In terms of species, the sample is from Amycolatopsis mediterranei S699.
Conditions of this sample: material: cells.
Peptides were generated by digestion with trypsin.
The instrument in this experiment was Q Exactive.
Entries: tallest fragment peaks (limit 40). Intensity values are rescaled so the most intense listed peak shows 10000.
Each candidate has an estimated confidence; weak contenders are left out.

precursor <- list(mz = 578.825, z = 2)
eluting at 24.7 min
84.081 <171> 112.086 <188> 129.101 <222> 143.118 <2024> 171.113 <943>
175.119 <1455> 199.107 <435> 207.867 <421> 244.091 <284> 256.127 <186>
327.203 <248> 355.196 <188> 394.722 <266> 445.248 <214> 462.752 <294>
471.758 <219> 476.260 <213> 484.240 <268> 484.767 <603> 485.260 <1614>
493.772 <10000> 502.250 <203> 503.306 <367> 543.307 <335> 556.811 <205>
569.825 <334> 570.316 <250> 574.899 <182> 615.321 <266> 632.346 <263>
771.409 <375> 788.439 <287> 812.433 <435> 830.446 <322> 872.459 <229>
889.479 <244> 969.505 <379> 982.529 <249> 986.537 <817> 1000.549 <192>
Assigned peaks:
175.12,y_1
503.31,y_4
632.35,y_5
788.44,y_7
394.72,y_7^2
889.48,y_8
445.25,y_8^2
986.54,y_9
493.77,y_9^2
543.31,y_10^2
171.11,b_2
982.53,b_10
615.32,y_5-NH3
771.41,y_7-NH3
872.46,y_8-NH3
969.51,y_9-NH3
484.77,y_9-H2O^2
485.26,y_9-NH3^2
143.12,a_2
569.83,parent-H2O^2
570.32,parent-NH3^2
199.11,internal-PT
256.13,internal-PTG
355.20,internal-VPTG
484.24,internal-PTGVE
112.09,imm R-NH3
ID: AVPTGVEATRR
Match probability: 0.99
Modifications: none | Monoisotopic mass: 1155.6360 Da | Intensity explained: 86% | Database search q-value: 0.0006 | Protein: Two-component system response regulator (RAM_03910, A0A9R0NRF7) | Position in protein: 58-68 | Organism: Amycolatopsis mediterranei | Neutral mass: 1155.635 Da | Residues the ladder does not order: G5-V6, A8-R10